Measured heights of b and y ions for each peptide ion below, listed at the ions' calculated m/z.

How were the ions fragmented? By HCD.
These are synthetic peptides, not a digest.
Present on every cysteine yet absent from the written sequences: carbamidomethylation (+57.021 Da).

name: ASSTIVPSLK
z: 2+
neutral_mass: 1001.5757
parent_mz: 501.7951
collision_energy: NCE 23
147.113 ... 4 "y1"
159.076 ... 39 "b2"
246.108 ... 2 "b3"
260.197 ... 2 "y2"
328.721 ... 5 "y6++"
347.156 ... 9 "b4"
347.229 ... 3 "y3"
379.245 ... 8 "y7++"
422.761 ... 26 "y8++"
444.282 ... 78 "y4"
460.240 ... 13 "b5"
466.277 ... 7 "y9++"
543.350 ... 100 "y5"
559.309 ... 7 "b6"
656.434 ... 79 "y6"
757.482 ... 45 "y7"
844.514 ... 68 "y8"
856.477 ... 1 "b9"
931.546 ... 7 "y9"
END

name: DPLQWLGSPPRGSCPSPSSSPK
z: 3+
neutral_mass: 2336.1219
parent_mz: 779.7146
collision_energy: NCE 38
147.113 ... 27 "y1"
213.087 ... 47 "b2"
244.166 ... 100 "y2"
326.171 ... 39 "b3"
331.198 ... 19 "y3"
418.230 ... 7 "y4"
454.230 ... 26 "b4"
505.262 ... 3 "y5"
602.314 ... 23 "y6"
640.309 ... 8 "b5"
672.322 ... 3 "y13++"
720.849 ... 20 "y14++"
753.393 ... 3 "b6"
764.365 ... 4 "y15++"
786.399 ... 7 "y8"
792.875 ... 28 "y16++"
849.417 ... 19 "y17++"
942.457 ... 13 "y18++"
1006.486 ... 4 "y19++"
1343.637 ... 4 "y13"
1440.690 ... 6 "y14"
1584.744 ... 4 "y16"
END

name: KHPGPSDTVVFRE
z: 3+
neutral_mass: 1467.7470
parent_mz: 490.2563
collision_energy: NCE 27
148.060 ... 6 "y1"
226.119 ... 1 "y3++"
259.148 ... 1 "b5++"
266.161 ... 13 "b2"
275.653 ... 8 "y4++"
302.664 ... 2 "b6++"
304.162 ... 2 "y2"
325.187 ... 4 "y5++"
360.177 ... 9 "b7++"
363.214 ... 1 "b3"
375.711 ... 2 "y6++"
410.701 ... 19 "b8++"
420.235 ... 3 "b4"
451.230 ... 52 "y3"
460.235 ... 21 "b9++"
476.740 ... 1 "y8++"
509.769 ... 7 "b10++"
525.267 ... 5 "y9++"
550.298 ... 100 "y4"
553.777 ... 2 "y10++"
602.304 ... 26 "y11++"
604.320 ... 2 "b6"
649.367 ... 25 "y5"
661.354 ... 2 "b12++"
719.347 ... 8 "b7"
750.414 ... 10 "y6"
820.395 ... 13 "b8"
865.441 ... 3 "y7"
919.463 ... 7 "b9"
952.473 ... 2 "y8"
END

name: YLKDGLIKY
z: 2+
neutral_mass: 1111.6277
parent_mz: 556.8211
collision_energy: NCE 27
182.081 ... 100 "y1"
277.155 ... 17 "b2"
310.176 ... 31 "y2"
402.237 ... 5 "b7++"
418.747 ... 16 "y7++"
423.260 ... 3 "y3"
475.289 ... 19 "y8++"
520.277 ... 7 "b4"
577.298 ... 3 "b5"
593.366 ... 6 "y5"
690.382 ... 16 "b6"
708.393 ... 12 "y6"
803.466 ... 44 "b7"
836.488 ... 43 "y7"
949.572 ... 9 "y8"
END

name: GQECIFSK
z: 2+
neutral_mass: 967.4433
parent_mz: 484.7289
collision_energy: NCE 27
147.113 ... 10 "y1"
186.087 ... 55 "b2"
234.145 ... 28 "y2"
315.130 ... 7 "b3"
327.668 ... 3 "y5++"
381.213 ... 41 "y3"
392.189 ... 1 "y6++"
456.218 ... 3 "y7++"
475.161 ... 2 "b4"
494.297 ... 15 "y4"
588.245 ... 1 "b5"
654.328 ... 36 "y5"
735.313 ... 1 "b6"
783.371 ... 100 "y6"
822.345 ... 1 "b7"
END

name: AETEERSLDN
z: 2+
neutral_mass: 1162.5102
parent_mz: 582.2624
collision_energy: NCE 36
133.061 ... 22 "y1"
201.087 ... 66 "b2"
248.088 ... 4 "y2"
302.135 ... 8 "b3"
431.177 ... 2 "b4"
516.236 ... 5 "b9++"
604.305 ... 17 "y5"
716.321 ... 40 "b6"
733.348 ... 46 "y6"
803.353 ... 10 "b7"
862.390 ... 35 "y7"
916.437 ... 6 "b8"
963.438 ... 100 "y8"
1031.464 ... 12 "b9"
1092.480 ... 4 "y9"
END

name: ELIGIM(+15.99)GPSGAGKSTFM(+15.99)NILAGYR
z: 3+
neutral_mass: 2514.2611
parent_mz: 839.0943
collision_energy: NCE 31
175.119 ... 14 "y1"
243.134 ... 100 "b2"
356.218 ... 10 "b3"
413.239 ... 40 "b4"
466.241 ... 32 "y4"
477.247 ... 1 "y8++"
526.324 ... 8 "b5"
550.781 ... 2 "y9++"
579.325 ... 56 "y5"
673.359 ... 5 "b6"
692.409 ... 10 "y6"
708.869 ... 3 "y12++"
730.380 ... 2 "b7"
737.380 ... 17 "y13++"
772.898 ... 4 "y14++"
801.409 ... 10 "y15++"
806.452 ... 21 "y7"
844.925 ... 4 "y16++"
893.451 ... 22 "y17++"
914.465 ... 4 "b9"
921.962 ... 49 "y18++"
953.487 ... 8 "y8"
995.480 ... 24 "y19++"
1052.022 ... 3 "y20++"
1080.532 ... 17 "y21++"
1100.556 ... 7 "y9"
1137.074 ... 3 "y22++"
1201.603 ... 6 "y10"
1288.635 ... 15 "y11"
1473.752 ... 4 "y13"
END

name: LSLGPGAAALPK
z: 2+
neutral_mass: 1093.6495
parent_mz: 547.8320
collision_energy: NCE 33
147.113 ... 22 "y1"
201.123 ... 55 "b2"
244.166 ... 40 "y2"
314.207 ... 2 "b3"
357.250 ... 10 "y3"
362.721 ... 100 "y8++"
371.229 ... 10 "b4"
391.232 ... 31 "y9++"
428.287 ... 6 "y4"
447.774 ... 9 "y10++"
491.290 ... 1 "y11++"
499.324 ... 8 "y5"
570.361 ... 5 "y6"
627.382 ... 15 "y7"
724.435 ... 55 "y8"
738.414 ... 2 "b9"
781.457 ... 73 "y9"
894.541 ... 21 "y10"
981.573 ... 11 "y11"
END